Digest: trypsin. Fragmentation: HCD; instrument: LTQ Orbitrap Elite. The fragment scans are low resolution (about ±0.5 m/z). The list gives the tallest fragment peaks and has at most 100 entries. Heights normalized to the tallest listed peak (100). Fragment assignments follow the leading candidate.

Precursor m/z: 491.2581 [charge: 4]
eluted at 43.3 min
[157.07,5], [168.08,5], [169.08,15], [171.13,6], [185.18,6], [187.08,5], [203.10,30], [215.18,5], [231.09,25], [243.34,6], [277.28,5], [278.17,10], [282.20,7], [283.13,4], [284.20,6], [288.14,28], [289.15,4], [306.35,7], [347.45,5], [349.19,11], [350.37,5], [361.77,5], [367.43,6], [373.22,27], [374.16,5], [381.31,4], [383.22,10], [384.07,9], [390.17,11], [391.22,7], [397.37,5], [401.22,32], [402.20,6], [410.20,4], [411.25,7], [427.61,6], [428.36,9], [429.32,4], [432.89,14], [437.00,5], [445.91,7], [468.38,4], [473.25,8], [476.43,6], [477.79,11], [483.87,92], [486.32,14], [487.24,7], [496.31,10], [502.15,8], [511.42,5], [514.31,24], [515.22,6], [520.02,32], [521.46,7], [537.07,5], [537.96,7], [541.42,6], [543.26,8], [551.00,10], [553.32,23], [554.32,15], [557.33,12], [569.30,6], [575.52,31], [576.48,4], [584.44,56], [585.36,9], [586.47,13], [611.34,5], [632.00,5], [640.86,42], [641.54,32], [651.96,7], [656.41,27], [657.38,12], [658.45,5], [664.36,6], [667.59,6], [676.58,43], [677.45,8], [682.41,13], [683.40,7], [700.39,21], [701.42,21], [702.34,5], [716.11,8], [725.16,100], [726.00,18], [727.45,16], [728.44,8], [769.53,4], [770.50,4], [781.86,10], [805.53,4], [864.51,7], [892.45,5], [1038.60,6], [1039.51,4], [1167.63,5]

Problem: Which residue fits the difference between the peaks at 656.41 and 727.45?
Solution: Spacing 71.04 -> alanine (A), residue mass 71.04.

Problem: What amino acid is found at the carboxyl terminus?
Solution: K, lysine.

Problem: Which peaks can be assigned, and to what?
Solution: y2 (278.17); y3 (349.19); y4 (486.32); y5 (557.33); y6 (656.41); y7 (727.45); y8 (864.51); y8^2 (432.89); y9^2 (476.43); y10 (1038.60); y10^2 (520.02); y11 (1167.63); y11^2 (584.44); y11^3 (390.17); y12^2 (640.86); y13^2 (676.58); y14^2 (725.16); y14^3 (483.87); y15^2 (781.86); b2 (231.09); b3 (288.14); b4 (401.22); b5 (514.31); b6 (611.34); b7 (682.41); y11-H2O^2 (575.52); b4-H2O (383.22); b5-H2O (496.31); b7-H2O (664.36); a2 (203.10); a4 (373.22); b4 isotope (402.20); b5 isotope (515.22); y6 isotope (657.38); b7 isotope (683.40); y7 isotope (728.44); y10 isotope (1039.51)

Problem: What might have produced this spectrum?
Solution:
1) TEGIIPAIESSHAVAHAMK	0.99

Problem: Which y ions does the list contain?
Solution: y2, y3, y4, y5, y6, y7, y8, y9, y10, y11, y12, y13, y14 and y15.